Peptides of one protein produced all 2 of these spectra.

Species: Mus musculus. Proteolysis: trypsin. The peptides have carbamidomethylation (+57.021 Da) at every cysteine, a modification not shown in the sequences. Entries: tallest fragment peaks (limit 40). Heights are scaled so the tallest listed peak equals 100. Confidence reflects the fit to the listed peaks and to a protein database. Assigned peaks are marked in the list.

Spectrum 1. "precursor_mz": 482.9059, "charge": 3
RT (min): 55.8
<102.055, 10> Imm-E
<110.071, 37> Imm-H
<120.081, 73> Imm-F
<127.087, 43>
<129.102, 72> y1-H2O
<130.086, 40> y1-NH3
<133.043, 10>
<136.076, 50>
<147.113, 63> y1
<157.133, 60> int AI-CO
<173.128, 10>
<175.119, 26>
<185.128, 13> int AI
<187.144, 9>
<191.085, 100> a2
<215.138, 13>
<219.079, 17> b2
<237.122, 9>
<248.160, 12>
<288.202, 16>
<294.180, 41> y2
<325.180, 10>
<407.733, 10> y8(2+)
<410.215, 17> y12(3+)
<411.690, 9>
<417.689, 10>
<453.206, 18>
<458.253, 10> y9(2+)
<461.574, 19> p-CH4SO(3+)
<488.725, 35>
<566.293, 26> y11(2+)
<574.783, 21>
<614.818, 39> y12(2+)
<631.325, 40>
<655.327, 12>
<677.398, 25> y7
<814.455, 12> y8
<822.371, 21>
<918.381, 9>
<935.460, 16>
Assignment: M(+15.99)APSETHGAAAIFK [secure, 99%]

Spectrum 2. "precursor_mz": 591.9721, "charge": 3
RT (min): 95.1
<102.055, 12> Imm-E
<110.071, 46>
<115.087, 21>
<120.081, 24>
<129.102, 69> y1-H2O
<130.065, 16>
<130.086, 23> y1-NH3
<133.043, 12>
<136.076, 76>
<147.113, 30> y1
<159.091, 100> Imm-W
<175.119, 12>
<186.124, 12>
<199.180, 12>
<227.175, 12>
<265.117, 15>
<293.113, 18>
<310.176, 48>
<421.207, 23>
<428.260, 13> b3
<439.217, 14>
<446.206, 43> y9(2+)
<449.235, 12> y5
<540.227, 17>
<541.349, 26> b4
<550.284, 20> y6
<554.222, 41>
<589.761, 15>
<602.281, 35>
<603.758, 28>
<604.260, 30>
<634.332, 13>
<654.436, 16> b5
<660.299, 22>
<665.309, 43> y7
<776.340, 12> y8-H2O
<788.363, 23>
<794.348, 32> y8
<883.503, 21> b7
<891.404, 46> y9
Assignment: KWLLLNDPEDTSSGAK [secure, 99%]

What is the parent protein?
Myoferlin (Myof, Q69ZN7).